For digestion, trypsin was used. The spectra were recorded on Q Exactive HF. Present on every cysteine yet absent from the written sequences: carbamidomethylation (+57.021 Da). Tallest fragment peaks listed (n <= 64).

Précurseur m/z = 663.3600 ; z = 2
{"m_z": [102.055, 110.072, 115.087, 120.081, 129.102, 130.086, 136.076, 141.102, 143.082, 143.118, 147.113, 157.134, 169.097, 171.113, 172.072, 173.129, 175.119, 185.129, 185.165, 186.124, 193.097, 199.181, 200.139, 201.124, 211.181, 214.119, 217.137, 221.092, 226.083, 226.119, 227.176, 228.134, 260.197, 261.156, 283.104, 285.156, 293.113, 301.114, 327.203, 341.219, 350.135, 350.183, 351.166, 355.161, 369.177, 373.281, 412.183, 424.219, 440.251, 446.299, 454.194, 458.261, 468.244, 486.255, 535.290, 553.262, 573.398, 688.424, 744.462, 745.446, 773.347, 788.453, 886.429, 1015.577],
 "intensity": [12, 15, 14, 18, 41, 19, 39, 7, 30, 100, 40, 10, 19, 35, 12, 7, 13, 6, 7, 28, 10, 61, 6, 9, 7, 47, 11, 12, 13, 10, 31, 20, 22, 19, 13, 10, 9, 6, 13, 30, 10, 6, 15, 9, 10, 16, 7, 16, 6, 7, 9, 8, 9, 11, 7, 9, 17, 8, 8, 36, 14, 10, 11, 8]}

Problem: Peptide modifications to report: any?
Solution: No reportable modification.

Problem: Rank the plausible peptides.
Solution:
1. IINVLGYEYNK (confidence 0.99)

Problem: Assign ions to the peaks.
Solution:
mz,ion
199.18,a2
129.10,y1-H2O
147.11,y1
136.08,immonium Y
227.18,b2
341.22,b3
130.09,y1-NH3
261.16,y2
424.22,y3
773.35,y6
327.20,internal INV
102.06,immonium E
886.43,y7
350.14,internal GYE
553.26,y4

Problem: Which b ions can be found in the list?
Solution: b2 and b3.